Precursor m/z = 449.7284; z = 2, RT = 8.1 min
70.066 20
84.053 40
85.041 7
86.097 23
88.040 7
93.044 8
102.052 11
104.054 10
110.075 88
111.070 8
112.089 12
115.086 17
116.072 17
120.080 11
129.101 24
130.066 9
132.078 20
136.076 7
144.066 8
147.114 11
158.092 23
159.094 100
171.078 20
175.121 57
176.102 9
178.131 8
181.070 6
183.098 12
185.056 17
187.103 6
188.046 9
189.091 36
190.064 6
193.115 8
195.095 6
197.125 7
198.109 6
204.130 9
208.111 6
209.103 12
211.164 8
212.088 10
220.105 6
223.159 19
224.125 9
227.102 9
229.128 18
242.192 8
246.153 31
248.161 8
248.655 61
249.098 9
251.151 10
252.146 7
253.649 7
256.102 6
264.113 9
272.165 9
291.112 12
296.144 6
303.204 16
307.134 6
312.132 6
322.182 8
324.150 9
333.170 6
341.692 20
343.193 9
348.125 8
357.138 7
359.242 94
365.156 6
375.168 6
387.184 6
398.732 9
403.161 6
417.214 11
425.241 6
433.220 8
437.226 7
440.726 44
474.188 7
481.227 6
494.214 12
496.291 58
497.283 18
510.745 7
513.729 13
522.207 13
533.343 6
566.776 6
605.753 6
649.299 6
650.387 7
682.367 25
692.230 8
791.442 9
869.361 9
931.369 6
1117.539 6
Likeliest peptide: ESWHLAR
Est. probability: 0.99
Modified residues: none
Chemical formula: C40H59N13O11
Share of listed intensity explained: 46%
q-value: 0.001
Protein match: Uncharacterized protein LOC102654206 (102654206, A0A7M7GRQ1)
Measured neutral mass: 897.442 Da
Specificity: one end was not made by the enzyme
Order not fixed by the main ion series: E1-S2
Explained peaks:
175.121  y1
246.153  y2
359.242  y3
496.291  y4
248.655  y4(2+)
682.367  y5
341.692  y5(2+)
403.161  b3
158.092  y1-17
229.128  y2-17
333.170  y5-17(2+)
522.207  b4-18
102.052  a1
189.091  a2
375.168  a3
440.726  p-18(2+)
223.159  HL-28 internal
251.151  HL internal
322.182  HLA internal
324.150  WH internal
437.226  WHL internal
86.097  imm(L/I)
112.089  imm(R-17)
159.094  imm(W)

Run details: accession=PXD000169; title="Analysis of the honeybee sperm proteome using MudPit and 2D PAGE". This one is from Apis mellifera. The study catalogues the proteins of honeybee sperm. Sperm was separated from seminal fluid of pooled ejaculates from sexually mature males and analysed by 2D PAGE with LC-MS of spots and by gel-free MudPIT. Semen from mature males pooled, sperm pelleted by repeated centrifugation in Hayes solution; trypsin digestion; MudPIT: strong cation exchange then C18 reverse-phase HPLC on Agilent QTOF; 2D PAGE spots on C18 with Agilent ion trap. Sample conditions: material: sperm; time: adult male, 2-3 weeks after emergence; method: MudPIT, strong cation exchange then C18, Agilent QTOF. The proteins underwent trypsin digestion.